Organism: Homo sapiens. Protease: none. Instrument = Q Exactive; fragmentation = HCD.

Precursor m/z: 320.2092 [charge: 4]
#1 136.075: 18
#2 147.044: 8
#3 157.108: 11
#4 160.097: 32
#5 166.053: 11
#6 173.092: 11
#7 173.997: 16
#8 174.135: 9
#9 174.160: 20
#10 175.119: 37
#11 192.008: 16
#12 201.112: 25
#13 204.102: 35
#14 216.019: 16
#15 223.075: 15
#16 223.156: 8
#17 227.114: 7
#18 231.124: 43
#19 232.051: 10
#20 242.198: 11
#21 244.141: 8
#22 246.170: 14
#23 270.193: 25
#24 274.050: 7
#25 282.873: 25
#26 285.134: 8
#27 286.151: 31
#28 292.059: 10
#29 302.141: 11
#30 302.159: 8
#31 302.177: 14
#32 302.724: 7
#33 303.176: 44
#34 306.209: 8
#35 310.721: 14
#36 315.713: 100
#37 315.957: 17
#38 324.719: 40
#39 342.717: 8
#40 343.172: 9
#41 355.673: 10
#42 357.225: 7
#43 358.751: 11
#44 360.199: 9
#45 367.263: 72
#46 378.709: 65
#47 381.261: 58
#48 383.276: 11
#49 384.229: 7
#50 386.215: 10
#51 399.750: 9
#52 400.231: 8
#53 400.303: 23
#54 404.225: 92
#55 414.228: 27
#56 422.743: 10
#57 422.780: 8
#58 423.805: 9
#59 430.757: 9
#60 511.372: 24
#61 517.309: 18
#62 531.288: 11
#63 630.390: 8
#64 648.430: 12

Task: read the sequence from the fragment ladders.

The precursor's neutral mass is 1276.808 Da, given m/z 320.2092 and charge 4+.

The y-ion series, read from the C-terminus, with a start of 19.018 (water plus a proton):
y1 175.119: +156.101 = R
y2 303.176: +128.057 = Q
y3 404.225: +101.049 = T
y4 517.309: +113.084 = L/I
y5 630.390: +113.081 = L/I
End of the y ladder to MH+: 647.42 = a gap (residues unknown)

With a proton (1.007) as the starting point, the b ladder from the N-terminus reads:
b2 270.193: +269.186 = possibly L/I + R
b3 383.276: +113.083 = L/I
b4 511.372: +128.096 = K
b5 648.430: +137.058 = H

That gives <269.186>LKHLLTQR; these steps do not settle the rest. L is written for L/I.

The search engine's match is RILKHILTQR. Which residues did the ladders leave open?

269.186 = RI (calculated 269.185)
Total: 1276.809 Da calculated, 1276.808 Da from the precursor.

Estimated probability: 0.99
Explained peaks: 315.713 (b5-H2O++), 404.225 (y3), 381.261 (b6++), 303.176 (y2), 324.719 (b5++), 175.119 (y1), 286.151 (y2-NH3), 270.193 (b2), 511.372 (b4), 517.309 (y4), 648.430 (b5), 242.198 (a2), 383.276 (b3), 157.108 (y1-H2O), 386.215 (y3-H2O), 630.390 (y5), 384.229 (y6++)